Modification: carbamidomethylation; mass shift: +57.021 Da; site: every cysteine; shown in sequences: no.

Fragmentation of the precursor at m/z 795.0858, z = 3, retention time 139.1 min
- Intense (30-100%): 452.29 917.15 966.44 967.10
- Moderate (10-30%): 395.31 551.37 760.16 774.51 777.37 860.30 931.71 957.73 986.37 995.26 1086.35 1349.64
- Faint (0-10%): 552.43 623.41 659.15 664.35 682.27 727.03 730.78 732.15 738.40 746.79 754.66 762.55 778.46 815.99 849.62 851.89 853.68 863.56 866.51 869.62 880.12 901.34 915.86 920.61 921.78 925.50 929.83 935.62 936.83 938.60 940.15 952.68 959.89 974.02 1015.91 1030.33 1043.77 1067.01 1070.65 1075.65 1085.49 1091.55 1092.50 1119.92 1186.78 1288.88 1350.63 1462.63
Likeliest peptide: SIAEENNLSDLYLEQLVGPLR(+10)
Probability: 90%
Modifications: a heavy SILAC label on R21
Precursor error: +2.1 ppm
Share of listed intensity explained: 52%
Bond coverage: 8 of 20
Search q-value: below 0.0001
From protein: Uncharacterized protein (NWMN_1528, A0A0H3K8V5)
Residues: 30-50
Species: Staphylococcus aureus
Annotation:
y3+: 395.31
y4+: 452.29
y5+: 551.37
y5+ isotope: 552.43
y6+: 664.35
b13++: 732.15
y7-H2O+: 774.51
b15++: 860.30
b16++: 917.15
b17-H2O++: 957.73
b17++: 966.44
b18++: 995.26
b19++: 1043.77
y19++: 1092.50
b12+: 1349.64
b12+ isotope: 1350.63
b13+: 1462.63

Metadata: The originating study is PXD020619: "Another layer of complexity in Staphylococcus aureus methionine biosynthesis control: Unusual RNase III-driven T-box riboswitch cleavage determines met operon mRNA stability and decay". The biological material was derived from Staphylococcus aureus subsp. aureus str. Newman. Proteins were proteolysed with trypsin. Ion dissociation was performed by CID. Fragments were measured at unit resolution, so match them within 0.5 m/z.